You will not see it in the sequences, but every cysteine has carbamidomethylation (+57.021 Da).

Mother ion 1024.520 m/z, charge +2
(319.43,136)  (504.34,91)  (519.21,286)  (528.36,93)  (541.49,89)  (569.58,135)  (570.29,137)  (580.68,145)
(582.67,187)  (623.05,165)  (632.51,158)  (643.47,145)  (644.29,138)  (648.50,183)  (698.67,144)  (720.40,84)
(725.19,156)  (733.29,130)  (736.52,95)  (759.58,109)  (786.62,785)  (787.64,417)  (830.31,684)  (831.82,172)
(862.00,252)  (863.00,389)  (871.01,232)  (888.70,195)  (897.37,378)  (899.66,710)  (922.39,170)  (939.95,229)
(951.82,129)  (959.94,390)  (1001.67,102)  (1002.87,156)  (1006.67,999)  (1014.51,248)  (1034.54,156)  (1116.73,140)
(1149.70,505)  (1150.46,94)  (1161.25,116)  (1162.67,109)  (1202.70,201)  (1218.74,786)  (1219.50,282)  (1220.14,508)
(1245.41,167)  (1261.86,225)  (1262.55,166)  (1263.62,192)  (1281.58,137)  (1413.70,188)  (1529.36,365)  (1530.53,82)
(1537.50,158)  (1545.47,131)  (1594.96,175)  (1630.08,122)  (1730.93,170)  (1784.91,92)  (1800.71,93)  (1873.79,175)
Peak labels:
m/z 319.43: y3
m/z 519.21: y5
m/z 786.62: y8
m/z 787.64: y8 M+1
m/z 830.31: b7
m/z 862.00: y16++
m/z 899.66: y9
m/z 1014.51: y10
m/z 1034.54: b9
m/z 1149.70: b10
m/z 1218.74: y12
m/z 1262.55: b11
m/z 1413.70: b13-NH3
m/z 1594.96: y15
Peptide matches:
1. (+26.02)-LVSQDNFGFDLPAVEAATK (prob. 90%)
Mods: an acetaldehyde adduct on the N-terminus
Theoretical neutral mass: 2047.0262 Da
Matched intensity: 37%
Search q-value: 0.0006
Taxon: Homo sapiens
Order taken from the database: L1-S3, D5-F7, G8-F9, P12-V14, E15-A16, A17-K19

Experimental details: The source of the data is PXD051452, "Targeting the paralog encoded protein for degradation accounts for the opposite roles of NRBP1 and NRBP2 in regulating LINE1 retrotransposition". The sample material stems from Homo sapiens. Experimental condition: strain: MCF-7; material: cells; extract: immunoprecipitate, in-gel trypsin digest. Proteolytic enzyme: trypsin. Fragment m/z values are accurate only to about 0.5.